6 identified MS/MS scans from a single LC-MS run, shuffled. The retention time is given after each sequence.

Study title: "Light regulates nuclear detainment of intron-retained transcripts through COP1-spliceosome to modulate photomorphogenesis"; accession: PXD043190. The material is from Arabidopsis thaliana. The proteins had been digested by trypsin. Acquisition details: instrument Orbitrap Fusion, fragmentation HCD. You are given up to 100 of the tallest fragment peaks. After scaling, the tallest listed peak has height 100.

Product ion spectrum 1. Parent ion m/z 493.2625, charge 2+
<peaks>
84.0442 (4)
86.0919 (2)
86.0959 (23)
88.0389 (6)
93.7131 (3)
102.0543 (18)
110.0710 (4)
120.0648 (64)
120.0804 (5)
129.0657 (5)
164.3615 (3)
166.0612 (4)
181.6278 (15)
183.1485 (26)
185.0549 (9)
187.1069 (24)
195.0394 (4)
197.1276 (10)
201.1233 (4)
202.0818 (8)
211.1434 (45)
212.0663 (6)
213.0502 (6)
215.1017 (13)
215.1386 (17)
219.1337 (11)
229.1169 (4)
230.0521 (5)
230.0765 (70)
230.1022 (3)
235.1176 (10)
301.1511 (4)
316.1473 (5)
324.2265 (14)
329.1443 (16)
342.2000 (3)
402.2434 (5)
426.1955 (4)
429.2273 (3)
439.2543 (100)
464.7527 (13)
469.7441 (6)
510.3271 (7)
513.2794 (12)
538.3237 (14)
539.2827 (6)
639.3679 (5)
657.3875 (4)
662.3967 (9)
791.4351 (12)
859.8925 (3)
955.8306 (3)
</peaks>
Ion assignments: 86.0959 = immonium L/I; 88.0389 = a(1); 102.0543 = y(1)-H2O; 120.0648 = y(1); 201.1233 = y(2)-H2O; 202.0818 = a(2); 212.0663 = b(2)-H2O; 213.0502 = b(2)-NH3; 219.1337 = y(2); 230.0765 = b(2); 301.1511 = a(3); 316.1473 = y(3)-H2O; 324.2265 = int. PLI; 329.1443 = b(3); 342.2000 = int. LID; 426.1955 = b(4); 429.2273 = y(4)-H2O; 439.2543 = int. PLID; 538.3237 = int. PLIDV; 539.2827 = b(5); 639.3679 = y(6)-H2O; 657.3875 = y(6)
Peptide: DNVPLIDVT (confidence 0.99)
RT: 90.3 min

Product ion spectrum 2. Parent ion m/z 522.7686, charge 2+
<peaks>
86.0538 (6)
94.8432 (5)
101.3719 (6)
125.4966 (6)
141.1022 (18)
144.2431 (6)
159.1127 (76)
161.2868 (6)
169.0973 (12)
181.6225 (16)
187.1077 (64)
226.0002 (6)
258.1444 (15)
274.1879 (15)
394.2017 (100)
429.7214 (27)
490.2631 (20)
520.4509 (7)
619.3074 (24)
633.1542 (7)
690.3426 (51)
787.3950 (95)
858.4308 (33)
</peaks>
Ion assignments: 159.1127 = a(2); 169.0973 = b(2)-H2O; 187.1077 = b(2); 258.1444 = b(3); 274.1879 = y(2); 394.2017 = y(7)^2; 429.7214 = y(8)^2; 490.2631 = y(4); 619.3074 = y(5); 690.3426 = y(6); 787.3950 = y(7); 858.4308 = y(8)
Peptide: SVAPAESEVR (confidence 0.99)
RT: 23.2 min

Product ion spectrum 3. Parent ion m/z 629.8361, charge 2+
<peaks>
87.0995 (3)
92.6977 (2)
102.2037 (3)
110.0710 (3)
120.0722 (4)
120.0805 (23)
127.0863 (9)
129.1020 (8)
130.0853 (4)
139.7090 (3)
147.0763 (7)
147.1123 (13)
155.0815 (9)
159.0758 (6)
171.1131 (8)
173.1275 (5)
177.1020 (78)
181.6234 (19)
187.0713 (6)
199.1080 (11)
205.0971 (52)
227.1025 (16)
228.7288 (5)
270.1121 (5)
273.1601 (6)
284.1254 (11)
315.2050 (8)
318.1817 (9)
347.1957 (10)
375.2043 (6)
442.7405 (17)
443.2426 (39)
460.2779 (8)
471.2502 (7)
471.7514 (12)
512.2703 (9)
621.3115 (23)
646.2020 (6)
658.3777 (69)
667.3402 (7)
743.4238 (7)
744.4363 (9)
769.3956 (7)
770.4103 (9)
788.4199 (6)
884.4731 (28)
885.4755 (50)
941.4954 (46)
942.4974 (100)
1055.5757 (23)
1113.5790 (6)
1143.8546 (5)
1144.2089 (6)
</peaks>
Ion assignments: 120.0805 = immonium F; 127.0863 = int. GP-CO; 129.1020 = y(1)-H2O; 130.0853 = y(1)-NH3; 147.1123 = y(1); 155.0815 = int. GP; 171.1131 = int. LG; 177.1020 = a(2); 199.1080 = int. PT; 205.0971 = b(2); 227.1025 = int. PE; 284.1254 = int. GPE; 318.1817 = b(3); 347.1957 = y(3); 375.2043 = b(4); 442.7405 = y(8)^2; 460.2779 = y(4); 471.2502 = y(9)^2; 512.2703 = int. PTLAE; 658.3777 = y(6); 884.4731 = y(8); 941.4954 = y(9)
Peptide: GFLGPEPTLAEK (confidence 0.99)
RT: 72.1 min

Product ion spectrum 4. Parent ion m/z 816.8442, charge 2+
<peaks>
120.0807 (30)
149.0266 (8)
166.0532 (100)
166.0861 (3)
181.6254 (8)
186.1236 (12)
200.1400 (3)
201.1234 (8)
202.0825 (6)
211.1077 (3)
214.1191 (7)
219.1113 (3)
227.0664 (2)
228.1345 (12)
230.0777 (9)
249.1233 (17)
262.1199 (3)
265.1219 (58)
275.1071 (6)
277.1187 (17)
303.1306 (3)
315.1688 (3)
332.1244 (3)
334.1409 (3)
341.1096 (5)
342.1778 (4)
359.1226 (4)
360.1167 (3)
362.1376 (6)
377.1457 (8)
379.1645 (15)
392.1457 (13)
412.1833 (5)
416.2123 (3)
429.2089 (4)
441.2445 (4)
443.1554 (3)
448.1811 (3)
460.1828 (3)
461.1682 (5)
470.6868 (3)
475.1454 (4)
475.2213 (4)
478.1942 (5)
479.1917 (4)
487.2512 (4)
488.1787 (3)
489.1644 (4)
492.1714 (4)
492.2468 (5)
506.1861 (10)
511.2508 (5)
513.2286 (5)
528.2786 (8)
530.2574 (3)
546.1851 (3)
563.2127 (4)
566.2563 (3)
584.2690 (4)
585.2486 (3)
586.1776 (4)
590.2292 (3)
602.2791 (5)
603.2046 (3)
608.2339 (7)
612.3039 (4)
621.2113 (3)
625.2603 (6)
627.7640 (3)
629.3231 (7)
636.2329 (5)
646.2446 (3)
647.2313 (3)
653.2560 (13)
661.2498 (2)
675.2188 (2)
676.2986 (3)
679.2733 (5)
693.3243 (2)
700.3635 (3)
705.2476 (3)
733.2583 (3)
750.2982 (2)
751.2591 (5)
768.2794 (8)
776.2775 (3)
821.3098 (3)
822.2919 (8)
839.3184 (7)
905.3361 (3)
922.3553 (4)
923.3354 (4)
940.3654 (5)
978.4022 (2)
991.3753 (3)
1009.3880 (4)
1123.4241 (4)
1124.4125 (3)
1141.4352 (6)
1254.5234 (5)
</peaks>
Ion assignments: 120.0807 = immonium F; 166.0532 = y(1); 186.1236 = int. NV-CO; 200.1400 = int. NL-CO; 201.1234 = y(2)-CH4SO; 202.0825 = int. SN; 214.1191 = int. NV; 228.1345 = int. NL; 230.0777 = int. DN; 249.1233 = a(2); 262.1199 = int. NF; 265.1219 = y(2); 277.1187 = b(2); 303.1306 = int. TSN; 334.1409 = int. FDA; 342.1778 = int. NLN; 362.1376 = y(3)-NH3; 377.1457 = int. DNF; 379.1645 = y(3); 392.1457 = b(3); 416.2123 = int. TSNL; 429.2089 = int. SNLN; 441.2445 = int. NLNV; 448.1811 = int. NFDA; 475.2213 = y(4)-NH3; 478.1942 = a(4); 488.1787 = b(4)-H2O; 489.1644 = b(4)-NH3; 492.1714 = int. DNFD; 492.2468 = y(4); 506.1861 = b(4); 625.2603 = a(5); 629.3231 = y(6)-CH4SO; 636.2329 = b(5)-NH3; 653.2560 = b(5); 676.2986 = y(6)-NH3; 693.3243 = y(6); 751.2591 = b(6)-NH3; 768.2794 = b(6); 821.3098 = b(7)-H2O; 822.2919 = b(7)-NH3; 839.3184 = b(7); 922.3553 = b(8)-H2O; 923.3354 = b(8)-NH3; 940.3654 = b(8); 1009.3880 = b(9)-H2O; 1123.4241 = b(10)-H2O; 1124.4125 = b(10)-NH3; 1141.4352 = b(10); 1254.5234 = b(11)
Peptide: FEDNFDATSNLNVM[+15.9949] (confidence 0.99)
RT: 84.9 min

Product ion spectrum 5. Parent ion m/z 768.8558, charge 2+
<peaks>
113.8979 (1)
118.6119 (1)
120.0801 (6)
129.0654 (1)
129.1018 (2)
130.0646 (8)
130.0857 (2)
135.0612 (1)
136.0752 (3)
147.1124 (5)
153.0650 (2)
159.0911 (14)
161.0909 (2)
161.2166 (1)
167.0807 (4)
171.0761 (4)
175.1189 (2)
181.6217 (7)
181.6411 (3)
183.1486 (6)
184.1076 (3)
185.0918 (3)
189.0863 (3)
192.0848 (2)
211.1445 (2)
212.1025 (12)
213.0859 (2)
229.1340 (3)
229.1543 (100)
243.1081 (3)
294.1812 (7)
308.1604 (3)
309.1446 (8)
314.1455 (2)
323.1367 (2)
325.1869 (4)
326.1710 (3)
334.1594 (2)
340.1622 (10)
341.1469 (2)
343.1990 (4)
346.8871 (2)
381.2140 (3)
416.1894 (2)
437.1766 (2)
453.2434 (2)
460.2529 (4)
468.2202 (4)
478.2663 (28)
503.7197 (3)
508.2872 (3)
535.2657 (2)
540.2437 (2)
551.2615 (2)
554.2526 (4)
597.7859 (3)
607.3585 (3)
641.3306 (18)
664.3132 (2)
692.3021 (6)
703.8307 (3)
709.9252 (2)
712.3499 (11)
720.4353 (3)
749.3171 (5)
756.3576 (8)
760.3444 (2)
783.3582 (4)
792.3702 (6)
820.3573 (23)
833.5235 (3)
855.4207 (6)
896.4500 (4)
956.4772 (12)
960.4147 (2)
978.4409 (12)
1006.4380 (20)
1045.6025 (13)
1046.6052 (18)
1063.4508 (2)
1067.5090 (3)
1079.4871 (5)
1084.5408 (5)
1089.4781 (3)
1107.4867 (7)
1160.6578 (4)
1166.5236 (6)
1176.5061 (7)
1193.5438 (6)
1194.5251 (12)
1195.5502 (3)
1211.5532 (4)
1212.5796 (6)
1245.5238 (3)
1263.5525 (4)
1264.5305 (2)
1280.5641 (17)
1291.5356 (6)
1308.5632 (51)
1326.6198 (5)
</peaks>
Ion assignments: 120.0801 = immonium F; 129.0654 = int. GA; 159.0911 = immonium W; 161.0909 = int. TS-CO; 171.0761 = int. TS-H2O; 184.1076 = int. NP-CO; 189.0863 = int. TS; 211.1445 = y(2)-H2O; 212.1025 = int. NP; 229.1543 = y(2); 325.1869 = y(3)-H2O; 326.1710 = y(3)-NH3; 343.1990 = y(3); 416.1894 = b(4); 503.7197 = b(9)^2; 554.2526 = b(10)^2; 692.3021 = b(6); 749.3171 = b(7); 760.3444 = prec-NH3^2; 820.3573 = b(8); 978.4409 = a(9); 1006.4380 = b(9); 1079.4871 = a(10); 1089.4781 = b(10)-H2O; 1107.4867 = b(10); 1166.5236 = a(11); 1176.5061 = b(11)-H2O; 1194.5251 = b(11); 1280.5641 = a(12); 1291.5356 = b(12)-NH3; 1308.5632 = b(12)
Peptide: DRSGFEGAWTSNPL (confidence 0.99)
RT: 90.4 min

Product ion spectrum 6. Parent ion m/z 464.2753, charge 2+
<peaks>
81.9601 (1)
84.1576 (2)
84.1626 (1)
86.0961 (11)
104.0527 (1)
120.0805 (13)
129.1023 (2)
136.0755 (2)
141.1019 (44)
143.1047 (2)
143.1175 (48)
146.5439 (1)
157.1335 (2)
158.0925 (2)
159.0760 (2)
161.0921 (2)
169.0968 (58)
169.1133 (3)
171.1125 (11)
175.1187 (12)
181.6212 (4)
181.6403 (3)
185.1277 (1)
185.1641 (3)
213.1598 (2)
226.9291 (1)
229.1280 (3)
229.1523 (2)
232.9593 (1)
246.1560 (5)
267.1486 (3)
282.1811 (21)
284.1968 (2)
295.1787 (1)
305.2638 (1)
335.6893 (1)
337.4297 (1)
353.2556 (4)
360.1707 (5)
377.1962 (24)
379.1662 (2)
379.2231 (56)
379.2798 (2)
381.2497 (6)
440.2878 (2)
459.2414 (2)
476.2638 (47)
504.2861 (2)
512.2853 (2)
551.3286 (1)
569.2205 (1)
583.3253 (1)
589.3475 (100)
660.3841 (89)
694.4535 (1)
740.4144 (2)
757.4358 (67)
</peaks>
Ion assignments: 86.0961 = immonium L/I; 104.0527 = immonium M; 141.1019 = int. PA-CO; 143.1175 = a(2); 157.1335 = int. AL-CO; 158.0925 = y(1)-NH3; 169.0968 = int. PA; 171.1125 = b(2); 175.1187 = y(1); 185.1277 = int. AL; 185.1641 = int. LV-CO; 213.1598 = int. LV; 229.1280 = y(2)-NH3; 246.1560 = y(2); 282.1811 = int. PAL; 284.1968 = int. ALV; 295.1787 = y(5)^2; 360.1707 = y(3)-NH3; 377.1962 = y(3); 379.2231 = y(7)^2; 381.2497 = int. VPAL; 459.2414 = y(4)-NH3; 476.2638 = y(4); 512.2853 = int. PALVM; 583.3253 = int. PALVMA; 589.3475 = y(5); 660.3841 = y(6); 740.4144 = y(7)-NH3; 757.4358 = y(7)
Peptide: AVPALVMAR (confidence 0.99)
RT: 58.7 min